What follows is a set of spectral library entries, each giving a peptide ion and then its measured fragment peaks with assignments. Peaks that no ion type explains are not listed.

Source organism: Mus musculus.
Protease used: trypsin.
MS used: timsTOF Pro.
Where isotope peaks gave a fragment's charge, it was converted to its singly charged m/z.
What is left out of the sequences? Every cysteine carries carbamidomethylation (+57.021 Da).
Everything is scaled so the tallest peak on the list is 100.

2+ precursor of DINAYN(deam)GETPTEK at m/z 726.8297
201.1210 4 a2+
229.1168 2 b2+
325.1476 2 b3-H2O+
343.1585 31 b3+
349.1466 3 int. NAY
377.2007 2 y3+
397.1710 1 b4-NH3+
456.2422 3 y4-H2O+
464.1762 3 int. NAYN(deam)
465.1583 2 int. YN(deam)GE
474.2537 28 y4+
549.2654 4 a5+
557.2927 2 y5-H2O+
575.3018 14 y5+
577.2597 4 b5+
686.3354 1 y6-H2O+
704.3432 8 y6+
761.3661 18 y7+
859.3792 7 y8-NH3+
876.3940 100 y8+
1021.4512 3 y9-H2O+
1039.4576 80 y9+
1092.4845 2 y10-H2O+
1110.4977 27 y10+
1207.5150 7 y11-NH3+
1224.5377 22 y11+
1337.6256 1 y12+
Estimated confidence: confident

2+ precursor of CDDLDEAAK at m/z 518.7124
258.0500 13 b2-H2O+
276.0653 17 b2+
418.2268 21 y4+
504.1784 16 b4+
509.7094 34 parent-H2O++
533.2573 49 y5+
628.3407 12 y6-H2O+
646.3355 41 y6+
801.2664 6 b7-H2O+
876.3970 100 y8+
Estimated confidence: confident

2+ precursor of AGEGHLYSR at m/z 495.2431
262.1476 28 y2+
366.6920 16 y6++
422.7061 15 y7-NH3++
425.2109 20 y3+
459.7285 24 y8++
521.2769 16 y4-NH3+
538.2979 100 y4+
565.2628 7 b6+
675.3561 78 y5+
728.3326 10 b7+
732.3749 70 y6+
861.4205 66 y7+
900.4167 8 y8-H2O+
918.4520 14 y8+
Estimated confidence: confident